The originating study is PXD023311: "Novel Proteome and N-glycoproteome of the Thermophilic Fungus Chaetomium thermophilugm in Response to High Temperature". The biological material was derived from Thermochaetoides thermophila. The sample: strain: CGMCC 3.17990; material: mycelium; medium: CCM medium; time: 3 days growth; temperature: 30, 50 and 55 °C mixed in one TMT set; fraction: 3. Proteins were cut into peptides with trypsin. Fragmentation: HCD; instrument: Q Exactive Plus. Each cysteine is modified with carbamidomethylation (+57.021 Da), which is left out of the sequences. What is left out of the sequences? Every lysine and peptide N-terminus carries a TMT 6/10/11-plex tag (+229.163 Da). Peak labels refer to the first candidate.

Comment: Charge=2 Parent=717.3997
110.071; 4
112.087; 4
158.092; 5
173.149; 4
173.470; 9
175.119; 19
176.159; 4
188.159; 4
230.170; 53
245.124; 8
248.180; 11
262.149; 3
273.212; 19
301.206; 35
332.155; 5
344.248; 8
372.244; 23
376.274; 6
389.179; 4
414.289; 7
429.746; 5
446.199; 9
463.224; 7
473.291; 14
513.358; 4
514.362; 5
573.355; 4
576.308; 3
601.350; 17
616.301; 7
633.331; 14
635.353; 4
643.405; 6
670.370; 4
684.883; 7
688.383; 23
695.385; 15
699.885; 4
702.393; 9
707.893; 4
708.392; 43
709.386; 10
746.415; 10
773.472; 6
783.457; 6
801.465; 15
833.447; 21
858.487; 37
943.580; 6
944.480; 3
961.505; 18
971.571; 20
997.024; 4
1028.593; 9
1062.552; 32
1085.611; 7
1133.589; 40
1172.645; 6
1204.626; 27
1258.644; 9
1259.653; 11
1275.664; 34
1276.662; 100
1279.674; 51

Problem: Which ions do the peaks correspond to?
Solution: y1 at 175.12; y2 at 262.15; y5 at 463.22; y6 at 576.31; y7 at 633.33; y8 at 746.42; y9 at 833.45; y10 at 961.51; y11 at 1062.55; y12 at 1133.59; b1 at 301.21; b2 at 372.24; b3 at 473.29; b4 at 601.35; b5 at 688.38; b6 at 801.47; b7 at 858.49; b8 at 971.57; b9 at 1028.59; b10 at 1085.61; b11 at 1172.65; y1-NH3 at 158.09; y2-NH3 at 245.12; y3-NH3 at 332.16; y4-NH3 at 389.18; y5-NH3 at 446.20; y7-NH3 at 616.30; y10-NH3 at 944.48; b5-H2O at 670.37; b6-H2O at 783.46; a1 at 273.21; a2 at 344.25; a4 at 573.36; a6 at 773.47; a8 at 943.58; precursor-H2O++ at 708.39; R-NH3 immonium at 112.09; intact tag at 230.17

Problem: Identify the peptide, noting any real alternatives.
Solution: AATQSLGLGGSSR (confidence 99%)

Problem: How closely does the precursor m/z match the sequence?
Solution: The error is +0.8 ppm relative to the theoretical m/z of 717.3991.

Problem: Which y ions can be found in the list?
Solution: y1, y2, y5, y6, y7, y8, y9, y10, y11 and y12.

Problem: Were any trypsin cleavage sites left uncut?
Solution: Zero.